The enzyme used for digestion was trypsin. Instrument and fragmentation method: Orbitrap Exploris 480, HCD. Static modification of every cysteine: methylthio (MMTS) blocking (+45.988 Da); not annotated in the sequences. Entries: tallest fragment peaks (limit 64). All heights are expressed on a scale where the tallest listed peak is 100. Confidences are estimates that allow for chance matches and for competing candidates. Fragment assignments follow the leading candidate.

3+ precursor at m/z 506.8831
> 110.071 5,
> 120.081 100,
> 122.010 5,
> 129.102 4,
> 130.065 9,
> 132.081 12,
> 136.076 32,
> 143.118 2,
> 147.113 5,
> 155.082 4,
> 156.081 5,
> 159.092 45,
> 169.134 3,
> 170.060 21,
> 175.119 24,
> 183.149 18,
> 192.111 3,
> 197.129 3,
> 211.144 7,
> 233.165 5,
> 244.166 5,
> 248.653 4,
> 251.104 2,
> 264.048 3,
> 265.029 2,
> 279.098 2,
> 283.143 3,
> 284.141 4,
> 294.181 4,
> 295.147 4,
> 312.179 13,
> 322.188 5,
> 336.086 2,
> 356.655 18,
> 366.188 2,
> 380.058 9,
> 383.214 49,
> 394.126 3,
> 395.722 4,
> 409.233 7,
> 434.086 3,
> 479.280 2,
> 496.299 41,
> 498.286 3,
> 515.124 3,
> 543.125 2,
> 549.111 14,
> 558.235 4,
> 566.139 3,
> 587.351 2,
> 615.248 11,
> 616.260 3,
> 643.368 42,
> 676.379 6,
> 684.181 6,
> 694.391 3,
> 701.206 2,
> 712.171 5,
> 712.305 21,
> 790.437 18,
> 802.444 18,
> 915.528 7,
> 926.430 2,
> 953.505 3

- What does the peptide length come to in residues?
  Its length is 11 residues.

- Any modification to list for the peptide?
  No, none to report.

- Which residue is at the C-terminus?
  R = arginine.

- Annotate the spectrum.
  175.119 y1 +R; 312.179 y2 +H; 383.214 y3 +A; 192.111 y3++; 496.299 y4 +I; 248.653 y4++; 643.368 y5 +F; 322.188 y5++; 790.437 y6 +F; 395.722 y6++; 953.505 y7 +Y; 336.086 b2 +WC; 566.139 b4 +DD; 366.188 y3-NH3; 251.104 int DY-CO; 279.098 int DY; 295.147 int FF; 380.058 int CDD; 394.126 int DDY; 543.125 int CDDY; 110.071 H immonium; 120.081 F immonium; 136.076 Y immonium; 159.092 W immonium

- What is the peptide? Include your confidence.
  #1 WCDDYFFIAHR 0.99

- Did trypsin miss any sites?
  No site was missed.

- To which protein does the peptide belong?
  Oxygen-dependent coproporphyrinogen-III oxidase, mitochondrial (Cpox, Q3B7D0), residues 307 to 317.

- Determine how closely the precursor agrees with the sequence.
  The computed m/z is 506.8813; the error is therefore +3.6 ppm.